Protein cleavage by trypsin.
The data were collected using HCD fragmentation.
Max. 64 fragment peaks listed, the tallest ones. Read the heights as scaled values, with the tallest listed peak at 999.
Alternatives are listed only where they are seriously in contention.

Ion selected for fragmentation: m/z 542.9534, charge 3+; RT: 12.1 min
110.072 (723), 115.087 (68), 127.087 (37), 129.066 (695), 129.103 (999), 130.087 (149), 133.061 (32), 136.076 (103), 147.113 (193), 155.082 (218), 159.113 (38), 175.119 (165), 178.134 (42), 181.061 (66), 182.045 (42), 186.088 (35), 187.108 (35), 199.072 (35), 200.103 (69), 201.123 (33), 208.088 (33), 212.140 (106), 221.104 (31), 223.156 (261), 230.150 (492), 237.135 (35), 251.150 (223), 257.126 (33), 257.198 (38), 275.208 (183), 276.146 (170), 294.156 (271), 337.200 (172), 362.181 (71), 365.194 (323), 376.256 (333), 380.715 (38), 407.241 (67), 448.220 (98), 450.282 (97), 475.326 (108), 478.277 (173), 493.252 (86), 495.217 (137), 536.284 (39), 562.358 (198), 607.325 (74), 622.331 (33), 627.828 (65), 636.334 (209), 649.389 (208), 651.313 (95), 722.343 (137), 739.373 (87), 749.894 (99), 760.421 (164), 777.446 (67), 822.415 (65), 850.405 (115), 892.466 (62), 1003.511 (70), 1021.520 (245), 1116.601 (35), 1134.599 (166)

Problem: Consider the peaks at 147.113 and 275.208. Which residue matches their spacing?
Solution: Peak-to-peak difference 128.095; matches lysine (K), residue mass 128.095.

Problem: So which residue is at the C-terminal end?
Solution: Lysine, symbol K.

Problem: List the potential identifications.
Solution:
  GAAGVHIEDQSSVTKK (99%)

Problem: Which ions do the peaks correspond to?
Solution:
y1: 147.113
y2: 275.208
y3: 376.256
y4: 475.326
y5: 562.358
y6: 649.389
y7: 777.446
y8: 892.466
y9: 1021.520
y10: 1134.599
y11++: 636.334
y14++: 749.894
b2: 129.066
b3: 200.103
b4: 257.126
b6: 493.252
b9: 850.405
y1-H2O: 129.103
y1-NH3: 130.087
y2-H2O: 257.198
y7-NH3: 760.421
y7-NH3++: 380.715
y9-H2O: 1003.511
y10-H2O: 1116.601
y11-NH3++: 627.828
a9: 822.415
int(SV-CO): 159.113
int(SV): 187.108
int(VT): 201.123
int(TK-H2O): 212.140
int(HI-CO): 223.156
int(TK): 230.150
int(VH): 237.135
int(HI): 251.150
int(GVH): 294.156
int(AGVH): 365.194
int(GVHI): 407.241
int(HIED): 495.217
immonium H: 110.072

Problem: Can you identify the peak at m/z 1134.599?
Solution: Peak m/z 1134.599 -> y10: the last 10 residues (IEDQSSVTKK), charge 1+.

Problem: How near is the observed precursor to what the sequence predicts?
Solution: m/z calculated: 542.9530. Resulting error: +0.7 ppm.

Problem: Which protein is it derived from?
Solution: Isocitrate lyase (ICL, P28297), residues 197 to 212 (not unique: other genes encoding it, 1).